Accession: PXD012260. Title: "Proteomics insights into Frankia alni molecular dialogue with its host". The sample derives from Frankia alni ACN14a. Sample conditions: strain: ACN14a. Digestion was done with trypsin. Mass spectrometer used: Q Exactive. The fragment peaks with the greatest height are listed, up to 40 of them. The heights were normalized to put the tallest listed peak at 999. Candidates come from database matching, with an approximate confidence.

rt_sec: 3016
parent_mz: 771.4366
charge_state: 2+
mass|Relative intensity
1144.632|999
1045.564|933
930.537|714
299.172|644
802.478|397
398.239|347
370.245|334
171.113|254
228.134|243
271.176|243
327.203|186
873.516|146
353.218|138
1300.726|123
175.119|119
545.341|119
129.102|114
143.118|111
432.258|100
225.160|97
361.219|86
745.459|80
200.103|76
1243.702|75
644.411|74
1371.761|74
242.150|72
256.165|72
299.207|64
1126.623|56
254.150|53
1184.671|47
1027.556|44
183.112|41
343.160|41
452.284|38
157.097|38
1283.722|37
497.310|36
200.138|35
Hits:
* VAAGVVDGAGTVLASVR (0.99)
Chemical formula: C66H116N20O22
Precursor mass error: +0.9 ppm
Matched intensity: 93%
Organism: Frankia alni
Residues whose order the peaks leave open: V1-A2, S15-V16
Fragment matches:
m/z 175.12: y1
m/z 361.22: y3
m/z 432.26: y4
m/z 545.34: y5
m/z 644.41: y6
m/z 745.46: y7
m/z 802.48: y8
m/z 873.52: y9
m/z 930.54: y10
m/z 1045.56: y11
m/z 1144.63: y12
m/z 1243.70: y13
m/z 1300.73: y14
m/z 1371.76: y15
m/z 171.11: b2
m/z 242.15: b3
m/z 299.17: b4
m/z 398.24: b5
m/z 497.31: b6
m/z 1027.56: y11-H2O
m/z 1126.62: y12-H2O
m/z 143.12: a2
m/z 271.18: a4
m/z 370.25: a5
m/z 129.10: internal GV-CO
m/z 157.10: internal GV
m/z 200.10: internal AAG
m/z 228.13: internal AGV
m/z 256.17: internal GVV
m/z 327.20: internal AGVV
m/z 343.16: internal VDGA